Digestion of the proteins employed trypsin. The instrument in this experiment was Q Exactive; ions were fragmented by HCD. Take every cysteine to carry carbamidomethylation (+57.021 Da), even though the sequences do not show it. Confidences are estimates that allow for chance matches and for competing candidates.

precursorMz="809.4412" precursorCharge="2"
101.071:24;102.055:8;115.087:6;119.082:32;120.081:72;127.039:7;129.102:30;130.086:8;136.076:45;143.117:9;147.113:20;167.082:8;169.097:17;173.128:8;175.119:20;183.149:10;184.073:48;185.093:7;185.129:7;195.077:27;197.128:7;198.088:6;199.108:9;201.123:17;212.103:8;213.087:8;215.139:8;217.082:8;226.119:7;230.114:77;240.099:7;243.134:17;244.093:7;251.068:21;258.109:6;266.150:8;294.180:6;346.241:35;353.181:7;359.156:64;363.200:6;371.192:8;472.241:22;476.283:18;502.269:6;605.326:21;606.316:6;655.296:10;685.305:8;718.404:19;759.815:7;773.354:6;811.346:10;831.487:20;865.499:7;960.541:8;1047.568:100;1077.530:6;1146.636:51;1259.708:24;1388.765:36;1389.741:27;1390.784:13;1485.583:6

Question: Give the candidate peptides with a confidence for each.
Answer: TQELVSELIELTSR (almost certain, 99%)

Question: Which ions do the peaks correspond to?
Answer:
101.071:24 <imm(Q)>;102.055:8 <imm(E)>;115.087:6 <?>;119.082:32 <?>;120.081:72 <?>;127.039:7 <?>;129.102:30 <?>;130.086:8 <?>;136.076:45 <?>;143.117:9 <?>;147.113:20 <?>;167.082:8 <?>;169.097:17 <?>;173.128:8 <?>;175.119:20 <y1>;183.149:10 <?>;184.073:48 <?>;185.093:7 <?>;185.129:7 <?>;195.077:27 <?>;197.128:7 <internal-LT-H2O>;198.088:6 <?>;199.108:9 <?>;201.123:17 <?>;212.103:8 <b2-H2O>;213.087:8 <b2-NH3>;215.139:8 <internal-LT>;217.082:8 <internal-SE>;226.119:7 <?>;230.114:77 <b2>;240.099:7 <internal-QE-H2O>;243.134:17 <internal-EL>;244.093:7 <?>;251.068:21 <?>;258.109:6 <internal-QE>;266.150:8 <?>;294.180:6 <?>;346.241:35 <?>;353.181:7 <internal-QEL-H2O>;359.156:64 <b3>;363.200:6 <y3>;371.192:8 <internal-QEL>;472.241:22 <b4>;476.283:18 <y4>;502.269:6 <?>;605.326:21 <y5>;606.316:6 <?>;655.296:10 <?>;685.305:8 <?>;718.404:19 <y6>;759.815:7 <?>;773.354:6 <?>;811.346:10 <?>;831.487:20 <y7>;865.499:7 <?>;960.541:8 <y8>;1047.568:100 <y9>;1077.530:6 <?>;1146.636:51 <y10>;1259.708:24 <y11>;1388.765:36 <y12>;1389.741:27 <?>;1390.784:13 <?>;1485.583:6 <?>

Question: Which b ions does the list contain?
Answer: b2, b3 and b4.

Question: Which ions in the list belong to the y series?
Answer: y1, y3, y4, y5, y6, y7, y8, y9, y10, y11 and y12.